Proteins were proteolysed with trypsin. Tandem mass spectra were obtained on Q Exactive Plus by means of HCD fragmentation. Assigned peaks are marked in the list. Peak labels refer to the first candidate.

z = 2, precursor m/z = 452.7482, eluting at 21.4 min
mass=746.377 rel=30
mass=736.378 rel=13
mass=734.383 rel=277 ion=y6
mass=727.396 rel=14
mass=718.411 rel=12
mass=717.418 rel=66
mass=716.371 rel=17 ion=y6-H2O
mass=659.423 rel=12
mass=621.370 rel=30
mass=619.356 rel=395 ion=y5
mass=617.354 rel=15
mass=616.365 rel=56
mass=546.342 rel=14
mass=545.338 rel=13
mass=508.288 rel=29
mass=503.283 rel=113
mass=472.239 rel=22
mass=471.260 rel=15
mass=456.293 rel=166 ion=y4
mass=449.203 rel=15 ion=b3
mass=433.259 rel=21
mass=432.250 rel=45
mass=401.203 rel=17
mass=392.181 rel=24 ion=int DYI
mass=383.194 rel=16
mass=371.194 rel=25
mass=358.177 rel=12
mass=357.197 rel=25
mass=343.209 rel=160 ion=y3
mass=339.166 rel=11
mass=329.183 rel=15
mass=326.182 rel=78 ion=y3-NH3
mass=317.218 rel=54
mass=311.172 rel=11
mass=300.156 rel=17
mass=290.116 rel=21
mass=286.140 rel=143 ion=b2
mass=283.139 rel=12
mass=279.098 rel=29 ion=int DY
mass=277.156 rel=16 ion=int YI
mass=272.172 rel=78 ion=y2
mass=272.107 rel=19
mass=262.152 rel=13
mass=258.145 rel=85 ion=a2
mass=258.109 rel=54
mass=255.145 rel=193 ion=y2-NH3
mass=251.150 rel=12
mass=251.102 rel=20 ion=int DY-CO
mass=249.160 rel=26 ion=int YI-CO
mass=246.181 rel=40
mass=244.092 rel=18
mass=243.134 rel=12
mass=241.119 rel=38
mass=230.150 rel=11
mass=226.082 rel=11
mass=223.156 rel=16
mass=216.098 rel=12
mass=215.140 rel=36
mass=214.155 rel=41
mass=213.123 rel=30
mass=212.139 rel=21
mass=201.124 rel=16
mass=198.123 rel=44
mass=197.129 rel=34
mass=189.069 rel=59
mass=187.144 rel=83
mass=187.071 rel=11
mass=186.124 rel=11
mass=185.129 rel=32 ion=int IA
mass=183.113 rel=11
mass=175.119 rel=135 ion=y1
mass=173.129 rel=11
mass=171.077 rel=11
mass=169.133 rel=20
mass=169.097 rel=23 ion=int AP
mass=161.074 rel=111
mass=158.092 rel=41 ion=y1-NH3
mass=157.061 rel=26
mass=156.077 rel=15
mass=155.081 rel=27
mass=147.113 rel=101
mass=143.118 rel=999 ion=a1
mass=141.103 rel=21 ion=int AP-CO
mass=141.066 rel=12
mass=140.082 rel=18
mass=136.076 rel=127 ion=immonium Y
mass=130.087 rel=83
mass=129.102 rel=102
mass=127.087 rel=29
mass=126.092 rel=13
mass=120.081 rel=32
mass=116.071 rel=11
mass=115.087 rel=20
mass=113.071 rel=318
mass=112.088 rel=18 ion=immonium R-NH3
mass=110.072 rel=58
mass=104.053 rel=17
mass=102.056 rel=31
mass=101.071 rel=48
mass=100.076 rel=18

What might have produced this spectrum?
[Carbamidomethyl]-LDYIAPR
Confidence in the match: highly likely
Competing matches: none in contention

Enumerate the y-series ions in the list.
y1, y2, y3, y4, y5 and y6.

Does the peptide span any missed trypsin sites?
None present.

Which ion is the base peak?
m/z 143.118, ion a1, the first residue (L), charge 1+, minus CO.

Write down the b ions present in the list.
b2 and b3.